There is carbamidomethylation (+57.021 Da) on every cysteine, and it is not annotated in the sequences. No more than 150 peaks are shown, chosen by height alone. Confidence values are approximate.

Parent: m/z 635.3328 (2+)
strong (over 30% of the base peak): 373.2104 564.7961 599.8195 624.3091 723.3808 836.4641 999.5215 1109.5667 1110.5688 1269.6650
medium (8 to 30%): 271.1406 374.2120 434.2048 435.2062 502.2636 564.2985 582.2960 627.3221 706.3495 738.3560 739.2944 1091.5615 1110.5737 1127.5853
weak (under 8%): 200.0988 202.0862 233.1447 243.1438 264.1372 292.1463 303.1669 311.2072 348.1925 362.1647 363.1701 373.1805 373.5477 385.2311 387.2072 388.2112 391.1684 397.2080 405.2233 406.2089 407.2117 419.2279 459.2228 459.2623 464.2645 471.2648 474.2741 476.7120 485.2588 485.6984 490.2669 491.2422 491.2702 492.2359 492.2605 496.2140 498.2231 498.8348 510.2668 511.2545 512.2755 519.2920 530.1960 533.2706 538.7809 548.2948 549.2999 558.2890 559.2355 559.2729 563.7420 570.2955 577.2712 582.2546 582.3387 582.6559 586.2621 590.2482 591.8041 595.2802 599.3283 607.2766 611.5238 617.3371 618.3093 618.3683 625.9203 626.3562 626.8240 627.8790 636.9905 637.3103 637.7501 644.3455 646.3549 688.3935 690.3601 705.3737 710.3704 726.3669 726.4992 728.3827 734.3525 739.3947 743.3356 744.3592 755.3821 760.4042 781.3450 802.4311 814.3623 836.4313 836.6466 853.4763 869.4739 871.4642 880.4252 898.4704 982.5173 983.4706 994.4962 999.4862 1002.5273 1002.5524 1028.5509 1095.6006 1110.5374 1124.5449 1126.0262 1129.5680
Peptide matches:
1. AAQYIVNHPEK: 99%
Modifications: none; Formula: C57H88N16O17; Theoretical neutral mass: 1268.6513 Da; Precursor error: -0.2 ppm; Protein's organism: Brucella abortus; Neutral mass: 1268.651 Da; Residues whose order the peaks leave open: E10-K11
What each peak is: 243.1438: a3, 271.1406: b3, 363.1701: int(AQY), 373.2104: y3, 374.2120: y3 M+1, 406.2089: a4, 434.2048: b4, 435.2062: b4 M+1, 464.2645: int(IVNH), 490.2669: int(YIVN), 491.2702: y8-H2O 2+, 492.2605: y4-H2O, 510.2668: y4, 564.2985: y9 2+, 599.8195: y10 2+, 607.2766: y5-NH3, 624.3091: y5, 626.8240: precursor-NH3 2+, 646.3549: b6, 705.3737: y6-H2O, 706.3495: y6-NH3, 723.3808: y6, 760.4042: b7, 836.4641: y7, 880.4252: b8-NH3, 982.5173: y8-NH3, 994.4962: b9, 999.5215: y8, 1109.5667: y9-H2O, 1110.5688: y9-H2O M+1, 1110.5737: y9-H2O M+1, 1127.5853: y9, 1269.6650: precursor

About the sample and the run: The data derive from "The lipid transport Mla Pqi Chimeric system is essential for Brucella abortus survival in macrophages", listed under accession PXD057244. Species of origin: Brucella abortus. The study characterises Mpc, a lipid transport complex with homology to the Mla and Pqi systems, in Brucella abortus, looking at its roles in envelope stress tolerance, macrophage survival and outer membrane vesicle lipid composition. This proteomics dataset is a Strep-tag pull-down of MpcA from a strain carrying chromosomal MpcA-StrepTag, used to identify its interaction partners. Conditions of this sample: material: cell lysate; extract: Strep-tag affinity pull-down of MpcA (MagStrep XT beads). Proteolytic enzyme: trypsin. Recorded on timsTOF Pro.